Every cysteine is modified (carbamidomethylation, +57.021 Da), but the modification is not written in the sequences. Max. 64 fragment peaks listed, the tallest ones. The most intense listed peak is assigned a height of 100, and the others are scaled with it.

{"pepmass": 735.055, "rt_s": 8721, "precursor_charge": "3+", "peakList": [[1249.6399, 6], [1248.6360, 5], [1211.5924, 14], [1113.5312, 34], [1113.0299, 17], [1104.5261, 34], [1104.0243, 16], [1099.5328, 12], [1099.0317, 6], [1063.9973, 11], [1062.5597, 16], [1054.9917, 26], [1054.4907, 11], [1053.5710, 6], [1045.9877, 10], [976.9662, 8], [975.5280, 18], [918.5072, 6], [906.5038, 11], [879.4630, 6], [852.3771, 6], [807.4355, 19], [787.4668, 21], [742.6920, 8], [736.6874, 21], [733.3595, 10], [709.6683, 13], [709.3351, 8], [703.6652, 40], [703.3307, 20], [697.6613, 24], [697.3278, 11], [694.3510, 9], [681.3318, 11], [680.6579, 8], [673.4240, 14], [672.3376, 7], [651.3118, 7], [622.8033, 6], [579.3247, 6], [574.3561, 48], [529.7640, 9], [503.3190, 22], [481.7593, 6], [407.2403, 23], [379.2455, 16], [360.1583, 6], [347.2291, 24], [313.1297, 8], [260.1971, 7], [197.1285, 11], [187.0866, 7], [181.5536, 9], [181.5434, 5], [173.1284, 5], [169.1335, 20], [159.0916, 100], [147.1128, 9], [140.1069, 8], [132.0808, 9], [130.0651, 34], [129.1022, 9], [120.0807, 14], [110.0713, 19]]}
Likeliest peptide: DPFAHLPK[+56.0262]STFVLDEFKR
P(correct): 35%
Peak identities:
  110.0713 imm. H
  807.4355 y6
  120.0807 imm. F
  681.3318 b6
  906.5038 y7
  694.3510 y5
  360.1583 b3
  1053.5710 y8
  579.3247 y4
  481.7593 b8++

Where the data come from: The study covers Escherichia coli and Homo sapiens. Sample conditions: strain: A549; material: cells; treatment: no fixation; dose: 1 mM labeling reagent; time: 30 min labeling; medium: Ham's F-12K with 10% FBS. enzyme=trypsin. Run on Orbitrap Eclipse, fragmented with HCD.